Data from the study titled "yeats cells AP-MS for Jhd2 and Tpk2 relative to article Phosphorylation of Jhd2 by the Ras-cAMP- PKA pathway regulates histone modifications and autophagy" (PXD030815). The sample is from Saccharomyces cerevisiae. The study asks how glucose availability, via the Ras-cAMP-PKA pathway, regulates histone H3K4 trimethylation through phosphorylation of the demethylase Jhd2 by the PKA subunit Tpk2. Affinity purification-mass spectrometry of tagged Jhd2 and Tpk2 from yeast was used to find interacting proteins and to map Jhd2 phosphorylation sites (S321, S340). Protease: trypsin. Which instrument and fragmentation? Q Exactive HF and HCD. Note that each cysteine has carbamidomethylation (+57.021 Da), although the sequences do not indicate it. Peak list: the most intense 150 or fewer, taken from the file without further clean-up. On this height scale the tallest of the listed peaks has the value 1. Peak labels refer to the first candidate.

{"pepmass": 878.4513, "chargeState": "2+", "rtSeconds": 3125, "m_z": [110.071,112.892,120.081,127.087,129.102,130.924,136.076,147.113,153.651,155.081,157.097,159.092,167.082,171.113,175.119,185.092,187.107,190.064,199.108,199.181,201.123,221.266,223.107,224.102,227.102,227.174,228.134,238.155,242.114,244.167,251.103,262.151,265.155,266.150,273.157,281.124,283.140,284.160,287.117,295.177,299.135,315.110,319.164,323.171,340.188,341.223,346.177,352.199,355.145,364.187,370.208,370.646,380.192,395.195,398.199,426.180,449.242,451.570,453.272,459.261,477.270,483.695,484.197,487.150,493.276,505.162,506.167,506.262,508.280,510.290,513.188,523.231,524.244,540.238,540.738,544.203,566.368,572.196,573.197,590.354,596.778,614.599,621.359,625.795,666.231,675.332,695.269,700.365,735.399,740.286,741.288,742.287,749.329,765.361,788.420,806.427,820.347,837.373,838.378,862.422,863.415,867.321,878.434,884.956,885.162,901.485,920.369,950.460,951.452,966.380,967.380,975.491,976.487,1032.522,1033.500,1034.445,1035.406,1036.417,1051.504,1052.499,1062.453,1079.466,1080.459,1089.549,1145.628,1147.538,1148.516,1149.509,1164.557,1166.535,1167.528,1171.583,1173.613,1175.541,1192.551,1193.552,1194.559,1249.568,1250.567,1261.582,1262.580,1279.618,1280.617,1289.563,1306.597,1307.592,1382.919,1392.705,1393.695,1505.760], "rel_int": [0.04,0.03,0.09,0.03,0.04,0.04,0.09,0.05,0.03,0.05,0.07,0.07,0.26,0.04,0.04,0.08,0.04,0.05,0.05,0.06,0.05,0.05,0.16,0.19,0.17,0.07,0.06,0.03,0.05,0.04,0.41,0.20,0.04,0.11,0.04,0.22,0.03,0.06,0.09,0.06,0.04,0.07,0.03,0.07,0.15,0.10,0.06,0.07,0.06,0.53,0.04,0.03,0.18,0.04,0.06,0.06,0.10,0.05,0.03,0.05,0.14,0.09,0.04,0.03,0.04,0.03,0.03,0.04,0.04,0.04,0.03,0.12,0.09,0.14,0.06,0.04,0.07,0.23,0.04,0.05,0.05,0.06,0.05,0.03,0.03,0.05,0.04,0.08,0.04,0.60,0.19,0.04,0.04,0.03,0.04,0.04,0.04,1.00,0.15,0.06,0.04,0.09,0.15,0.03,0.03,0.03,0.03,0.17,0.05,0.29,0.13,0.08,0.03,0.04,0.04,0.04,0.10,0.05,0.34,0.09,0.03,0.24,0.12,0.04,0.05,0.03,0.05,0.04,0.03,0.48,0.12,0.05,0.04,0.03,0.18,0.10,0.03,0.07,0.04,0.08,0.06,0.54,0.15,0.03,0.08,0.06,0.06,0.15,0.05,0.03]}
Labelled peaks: 175.119 [y1 +R], 262.151 [y2 +S], 524.244 [y4 +FD], 837.373 [y7 +PSE], 950.460 [y8 +L], 1051.504 [y9 +T], 1166.535 [y10 +D], 1279.618 [y11 +L], 1392.705 [y12 +I], 251.103 [b2 +SY], 364.187 [b3 +L], 477.270 [b4 +I], 590.354 [b5 +L], 806.427 [b7 +DT], 820.347 [y7-NH3], 1033.500 [y9-H2O], 1148.516 [y10-H2O], 346.177 [b3-H2O], 459.261 [b4-H2O], 788.420 [b7-H2O], 223.107 [a2], 157.097 [PS-CO internal], 167.082 [PS-H2O internal], 185.092 [PS internal], 199.181 [LI-CO internal], 227.174 [LI internal], 120.081 [imm. F], 136.076 [imm. Y], 838.378 [y7 13C], 1052.499 [y9 13C], 1167.528 [y10 13C], 1280.617 [y11 13C]
Likeliest peptide: SYLILDTLPSEFDSR
Est. probability: 0.90
Calculated mass: 1754.8727 Da
Error: +8.7 ppm
Share of listed intensity explained: 41%
Bonds covered: 10 of 14
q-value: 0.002
Organism: Saccharomyces cerevisiae
Residues the ladder does not order: S1-Y2, P9-E11, F12-D13